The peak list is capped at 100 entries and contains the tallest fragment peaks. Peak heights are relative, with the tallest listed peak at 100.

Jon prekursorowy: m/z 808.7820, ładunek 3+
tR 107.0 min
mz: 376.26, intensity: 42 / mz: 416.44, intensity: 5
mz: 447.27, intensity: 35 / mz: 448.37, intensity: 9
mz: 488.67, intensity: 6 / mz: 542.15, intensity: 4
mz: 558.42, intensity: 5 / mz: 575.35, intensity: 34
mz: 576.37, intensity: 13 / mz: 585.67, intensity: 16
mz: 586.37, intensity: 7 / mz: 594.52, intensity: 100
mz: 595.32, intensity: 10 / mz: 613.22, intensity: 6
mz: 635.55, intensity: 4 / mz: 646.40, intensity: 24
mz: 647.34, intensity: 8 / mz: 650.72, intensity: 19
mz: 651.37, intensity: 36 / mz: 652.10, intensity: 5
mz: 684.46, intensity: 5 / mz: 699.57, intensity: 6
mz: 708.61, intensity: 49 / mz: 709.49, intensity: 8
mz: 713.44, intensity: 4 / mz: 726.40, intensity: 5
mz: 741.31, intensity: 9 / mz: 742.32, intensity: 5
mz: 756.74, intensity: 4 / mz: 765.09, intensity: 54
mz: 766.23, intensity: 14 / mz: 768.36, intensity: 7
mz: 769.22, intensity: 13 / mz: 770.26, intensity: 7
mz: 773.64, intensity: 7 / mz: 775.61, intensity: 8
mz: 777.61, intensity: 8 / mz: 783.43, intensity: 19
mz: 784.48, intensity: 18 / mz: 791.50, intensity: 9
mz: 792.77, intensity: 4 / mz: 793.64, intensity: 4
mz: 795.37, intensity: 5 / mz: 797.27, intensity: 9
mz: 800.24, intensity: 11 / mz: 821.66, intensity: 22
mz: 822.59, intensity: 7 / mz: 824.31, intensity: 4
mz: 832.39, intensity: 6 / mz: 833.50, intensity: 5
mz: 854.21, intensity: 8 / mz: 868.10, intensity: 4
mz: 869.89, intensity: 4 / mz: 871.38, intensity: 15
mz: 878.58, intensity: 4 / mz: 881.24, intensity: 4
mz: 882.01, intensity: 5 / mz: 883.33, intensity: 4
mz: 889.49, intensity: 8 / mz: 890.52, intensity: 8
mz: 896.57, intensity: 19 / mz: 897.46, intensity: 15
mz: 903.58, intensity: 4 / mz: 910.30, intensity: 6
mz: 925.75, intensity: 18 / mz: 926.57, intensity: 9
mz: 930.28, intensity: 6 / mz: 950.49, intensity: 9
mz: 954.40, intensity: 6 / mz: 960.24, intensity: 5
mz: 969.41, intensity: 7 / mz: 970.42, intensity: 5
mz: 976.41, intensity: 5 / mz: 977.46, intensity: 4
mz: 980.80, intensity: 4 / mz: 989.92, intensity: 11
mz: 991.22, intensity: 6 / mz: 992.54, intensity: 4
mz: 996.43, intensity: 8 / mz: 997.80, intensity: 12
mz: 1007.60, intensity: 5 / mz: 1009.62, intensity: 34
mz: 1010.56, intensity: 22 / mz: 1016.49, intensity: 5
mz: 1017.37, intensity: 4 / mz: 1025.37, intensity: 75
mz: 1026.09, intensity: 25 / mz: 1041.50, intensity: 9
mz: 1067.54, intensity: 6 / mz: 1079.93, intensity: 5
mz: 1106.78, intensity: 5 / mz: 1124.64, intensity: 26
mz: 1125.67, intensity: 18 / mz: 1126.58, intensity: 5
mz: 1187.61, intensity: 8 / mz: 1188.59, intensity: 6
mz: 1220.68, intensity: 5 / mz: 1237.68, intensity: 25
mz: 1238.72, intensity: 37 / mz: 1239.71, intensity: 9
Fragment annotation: 376.26 is y1 +K[+229.1629], 447.27 is y2 +A, 575.35 is y3 +Q, 646.40 is y4 +A, 832.39 is y6 +GE, 889.49 is y7 +G, 1187.61 is y10 +PNS, 594.52 is y10²⁺, 650.72 is y11²⁺ +L, 708.61 is y12²⁺ +D, 765.09 is y13²⁺ +L, 821.66 is y14²⁺ +L, 950.49 is y17²⁺ +SAV, 684.46 is b8, 783.43 is b9 +V, 896.57 is b10 +L, 1009.62 is b11 +L, 1124.64 is b12 +D, 1237.68 is b13 +L, 797.27 is b17²⁺, 925.75 is b20²⁺ +GEA, 1025.37 is b22²⁺ +QA, 871.38 is y15²⁺ or y7-H2O, 448.37 is y2 13C, 576.37 is y3 13C, 647.34 is y4 13C, 1010.56 is b11 13C, 1125.67 is b12 13C, 1188.59 is y10 13C
First choice: LVGQGASAVLLDLPNSGGEAQAK[+229.1629]
Probability: 99%
Modifications: a TMT 6/10/11-plex tag on K23
Calculated mass: 2423.3223 Da
Precursor error: +0.8 ppm
Intensity explained: 57%
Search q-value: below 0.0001
From protein: 3-hydroxyacyl-CoA dehydrogenase type-2 (HSD17B10, Q99714)
Location: 30-52
Species: Homo sapiens
Order not shown by the fragments: L1-A6, S7-A8, P14-S16, G18-E19

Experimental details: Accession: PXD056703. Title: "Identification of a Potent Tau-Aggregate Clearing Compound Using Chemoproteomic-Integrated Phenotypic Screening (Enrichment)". Sample species: Homo sapiens. Sample details: strain: SH-SY5Y; material: cell lysate; extract: streptavidin enrichment of probe-labelled proteins. Proteins were cut into peptides with trypsin. The spectra come from Orbitrap Fusion Lumos, and fragmentation was by CID. Low-resolution MS/MS; allow 0.5 m/z on fragment masses.